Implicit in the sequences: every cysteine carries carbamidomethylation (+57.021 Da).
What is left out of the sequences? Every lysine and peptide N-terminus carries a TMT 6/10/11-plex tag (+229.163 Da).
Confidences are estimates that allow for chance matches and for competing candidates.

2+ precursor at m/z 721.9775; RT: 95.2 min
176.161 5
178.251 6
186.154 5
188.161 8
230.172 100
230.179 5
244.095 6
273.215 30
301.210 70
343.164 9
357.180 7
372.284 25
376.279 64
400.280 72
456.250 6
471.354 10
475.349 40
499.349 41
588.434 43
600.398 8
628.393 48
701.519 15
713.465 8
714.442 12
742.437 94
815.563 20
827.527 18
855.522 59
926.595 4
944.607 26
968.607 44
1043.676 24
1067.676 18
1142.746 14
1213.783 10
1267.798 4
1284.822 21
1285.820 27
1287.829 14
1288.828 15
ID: AVVENILVK (99%)
Calculated mass: 1441.9274 Da
Precursor mass error: +9.0 ppm
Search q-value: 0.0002
Source protein: ABC transporter related (Dhaf_3252, B8G1L8)
Protein's organism: Desulfitobacterium hafniense
Order taken from the database: none
Peak annotations: cleaved tag = 230.172, internal EN = 244.095, a1 = 273.215, b1 = 301.210, internal VEN = 343.164, internal ENI = 357.180, a2 = 372.284, y1 = 376.279, b2 = 400.280, internal VENI = 456.250, a3 = 471.354, y2 = 475.349, b3 = 499.349, y3 = 588.434, a4 = 600.398, b4 = 628.393, y4 = 701.519, precursor-NH3 2+ = 713.465, a5 = 714.442, b5 = 742.437, y5 = 815.563, a6 = 827.527, b6 = 855.522, y6-H2O = 926.595, y6 = 944.607, b7 = 968.607, y7 = 1043.676, b8 = 1067.676, y8 = 1142.746

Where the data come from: Organism of origin: Desulfitobacterium hafniense DCB-2. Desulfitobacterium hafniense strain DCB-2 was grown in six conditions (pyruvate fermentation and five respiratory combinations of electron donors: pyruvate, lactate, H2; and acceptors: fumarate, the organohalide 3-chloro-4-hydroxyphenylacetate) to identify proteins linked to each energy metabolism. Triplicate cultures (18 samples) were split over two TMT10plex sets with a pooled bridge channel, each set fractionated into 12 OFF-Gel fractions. Sample conditions: strain: DCB-2; material: cells; extract: OFF-Gel peptide fraction; fraction: 07. Digest: trypsin. Fragmentation was carried out by HCD, with Orbitrap Fusion Lumos as the instrument.